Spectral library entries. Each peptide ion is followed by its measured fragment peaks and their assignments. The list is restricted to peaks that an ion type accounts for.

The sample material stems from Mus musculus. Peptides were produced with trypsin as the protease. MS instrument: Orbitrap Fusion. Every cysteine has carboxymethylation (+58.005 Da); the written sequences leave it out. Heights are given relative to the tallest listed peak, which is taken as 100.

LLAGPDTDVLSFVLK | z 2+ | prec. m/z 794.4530
147.113,13 = y1;
155.083,4 = internal-GP;
185.093,5 = internal-PD-CO;
199.182,100 = a2;
213.088,20 = internal-PD;
227.177,85 = b2;
242.152,12 = internal-LAG;
260.199,19 = y2;
270.110,9 = internal-GPD;
298.215,12 = b3;
314.136,8 = internal-PDT;
327.240,4 = a4;
341.149,9 = internal-AGPD;
355.238,6 = b4;
359.269,9 = y3;
371.161,8 = internal-GPDT;
429.165,8 = internal-PDTD;
506.340,14 = y4;
528.237,5 = internal-PDTDV;
593.371,42 = y5;
608.341,22 = y11-H2O(2+);
617.346,75 = y11(2+);
636.849,15 = y12-H2O(2+);
645.858,23 = y12(2+);
672.370,7 = y13-H2O(2+);
681.376,9 = y13(2+);
706.456,51 = y6;
805.524,36 = y7;
882.469,5 = b9;
920.553,43 = y8;
1021.602,51 = y9;
1136.628,32 = y10;
1233.682,65 = y11;
1290.703,75 = y12;
1361.742,79 = y13
P(correct): 99%

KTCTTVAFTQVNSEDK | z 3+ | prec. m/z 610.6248
147.114,16 = y1;
173.129,21 = internal-TV-CO;
183.114,12 = internal-TV-H2O;
201.124,13 = internal-TV;
230.115,16 = internal-TQ;
244.133,8 = y2-H2O;
262.142,26 = y2;
373.174,8 = y3-H2O;
401.194,14 = y7-H2O(2+);
478.220,30 = y4;
506.255,12 = b9(2+);
525.256,10 = y9-H2O(2+);
575.249,24 = b5-H2O;
592.263,67 = y5;
604.620,10 = precursor-H2O(3+);
674.322,20 = b6-H2O;
691.332,100 = y6;
745.362,17 = b7-H2O;
763.374,77 = b7;
801.384,8 = y7-H2O;
802.367,43 = y7-NH3;
819.394,48 = y7;
892.435,11 = b8-H2O;
902.435,8 = y8-H2O;
903.414,7 = y8-NH3;
910.439,29 = b8;
920.442,57 = y8;
1011.483,9 = b9;
1049.501,13 = y9-H2O;
1067.512,19 = y9;
1120.542,9 = y10-H2O;
1121.542,11 = b10-H2O;
1138.542,9 = y10;
1139.559,13 = b10
P(correct): 99%